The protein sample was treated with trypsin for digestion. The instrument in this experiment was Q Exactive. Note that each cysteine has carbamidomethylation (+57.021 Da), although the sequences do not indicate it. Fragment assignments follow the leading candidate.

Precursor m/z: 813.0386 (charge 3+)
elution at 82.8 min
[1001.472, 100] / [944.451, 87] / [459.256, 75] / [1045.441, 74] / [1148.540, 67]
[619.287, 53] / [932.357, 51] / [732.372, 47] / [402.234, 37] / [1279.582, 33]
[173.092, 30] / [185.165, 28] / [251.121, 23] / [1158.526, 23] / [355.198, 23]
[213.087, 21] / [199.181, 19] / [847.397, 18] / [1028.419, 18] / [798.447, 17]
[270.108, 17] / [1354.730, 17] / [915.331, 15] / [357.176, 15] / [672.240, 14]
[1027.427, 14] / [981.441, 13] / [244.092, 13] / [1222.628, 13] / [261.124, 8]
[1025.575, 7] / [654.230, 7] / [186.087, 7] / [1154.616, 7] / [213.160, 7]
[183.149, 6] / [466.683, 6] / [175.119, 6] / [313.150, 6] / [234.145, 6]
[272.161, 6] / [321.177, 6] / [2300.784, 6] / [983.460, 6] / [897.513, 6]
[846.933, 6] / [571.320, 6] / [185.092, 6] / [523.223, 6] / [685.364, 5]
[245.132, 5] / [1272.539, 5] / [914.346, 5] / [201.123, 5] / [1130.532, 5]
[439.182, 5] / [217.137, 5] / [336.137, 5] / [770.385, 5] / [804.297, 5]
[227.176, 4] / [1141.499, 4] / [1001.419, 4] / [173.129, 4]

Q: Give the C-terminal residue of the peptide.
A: K (lysine).

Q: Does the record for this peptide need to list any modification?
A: Yes. Modification list: oxidation on M2.

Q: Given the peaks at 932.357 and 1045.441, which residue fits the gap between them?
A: The residue matching the gap of 113.084 is leucine or isoleucine (L/I), residue mass 113.084.

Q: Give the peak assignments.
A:
| m/z | ion |
|---|---|
| 402.23 | y4 |
| 459.26 | y5 |
| 619.29 | y6 |
| 732.37 | y7 |
| 847.40 | y8 |
| 944.45 | y9 |
| 1001.47 | y10 |
| 1148.54 | y11 |
| 1279.58 | y12 |
| 672.24 | b6 |
| 932.36 | b8 |
| 466.68 | b8++ |
| 1045.44 | b9 |
| 523.22 | b9++ |
| 1158.53 | b10 |
| 983.46 | y10-H2O |
| 1130.53 | y11-H2O |
| 654.23 | b6-H2O |
| 914.35 | b8-H2O |
| 915.33 | b8-NH3 |
| 981.44 | b9-CH4SO |
| 1027.43 | b9-H2O |
| 1028.42 | b9-NH3 |
| 1141.50 | b10-NH3 |
| 1272.54 | b11-NH3 |
| 185.09 | internal SP |
| 199.18 | internal LI-CO |
| 213.09 | internal PD |
| 217.14 | internal IM-CO |
| 227.18 | internal LI |
| 245.13 | internal IM |
| 261.12 | internal PY |
| 270.11 | internal GPD |
| 313.15 | internal GPGT |
| 336.14 | internal MFG |

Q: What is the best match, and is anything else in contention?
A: QM(ox)HGDSPYLIMFGPDICGPGTK [very strong, 99%]